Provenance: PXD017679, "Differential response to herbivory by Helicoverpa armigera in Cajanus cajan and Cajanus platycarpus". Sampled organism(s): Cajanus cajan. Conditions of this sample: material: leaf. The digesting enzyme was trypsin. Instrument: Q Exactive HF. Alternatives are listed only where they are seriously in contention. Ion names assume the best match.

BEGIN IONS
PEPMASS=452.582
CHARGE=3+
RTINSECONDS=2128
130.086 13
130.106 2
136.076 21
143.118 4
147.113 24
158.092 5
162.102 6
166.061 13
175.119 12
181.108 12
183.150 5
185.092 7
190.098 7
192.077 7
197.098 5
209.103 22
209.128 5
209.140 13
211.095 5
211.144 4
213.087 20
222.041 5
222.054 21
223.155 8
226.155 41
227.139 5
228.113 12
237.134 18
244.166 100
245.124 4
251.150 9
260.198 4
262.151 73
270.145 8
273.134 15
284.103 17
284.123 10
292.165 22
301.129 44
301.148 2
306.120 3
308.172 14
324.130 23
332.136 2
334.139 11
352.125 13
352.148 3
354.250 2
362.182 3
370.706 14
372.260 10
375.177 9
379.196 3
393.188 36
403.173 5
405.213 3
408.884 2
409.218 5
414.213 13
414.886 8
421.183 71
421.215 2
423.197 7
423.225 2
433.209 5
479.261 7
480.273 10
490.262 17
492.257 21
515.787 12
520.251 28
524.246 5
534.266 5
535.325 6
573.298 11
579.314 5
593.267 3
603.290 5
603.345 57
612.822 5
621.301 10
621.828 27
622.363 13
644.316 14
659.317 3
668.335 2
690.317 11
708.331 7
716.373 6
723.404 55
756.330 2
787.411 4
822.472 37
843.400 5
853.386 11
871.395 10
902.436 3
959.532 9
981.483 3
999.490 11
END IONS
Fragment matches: y1 +K = 147.11 | y2 +P = 244.17 | y3 +K = 372.26 | y4 +Y = 535.33 | y6 +TS = 723.40 | y7 +V = 822.47 | y8 +H = 959.53 | y8++ = 480.27 | y9++ +A = 515.79 | y10++ +D = 573.30 | y11++ +P = 621.83 | y11+++ = 414.89 | b2 +IP = 211.14 | b5 +DAH = 534.27 | y1-NH3 = 130.09 | y2-H2O = 226.16 | y2-NH3 = 227.14 | y3-H2O = 354.25 | y11-H2O++ = 612.82 | b4-H2O = 379.20 | b7-H2O = 716.37 | a2 = 183.15 | PDA internal = 284.12 | AHV internal = 308.17 | DAH internal = 324.13 | TSY-H2O internal = 334.14 | TSY internal = 352.15 | AHVT internal = 409.22 | PDAH internal = 421.18 | DAHV internal = 423.20 | PDAHV internal = 520.25 | PDAHVT internal = 621.30 | Y immonium = 136.08
Possible sequences:
* IPDAHVTSYKPK [very high]
Modifications: none; Chemical formula: C62H98N16O18; Theoretical neutral mass: 1354.7245 Da; Explained intensity: 45%; From protein: Uncharacterized protein (KK1_018367, A0A151T9S7); Protein positions: 68-79; Taxon: Cajanus cajan; Measured neutral mass: 1354.724 Da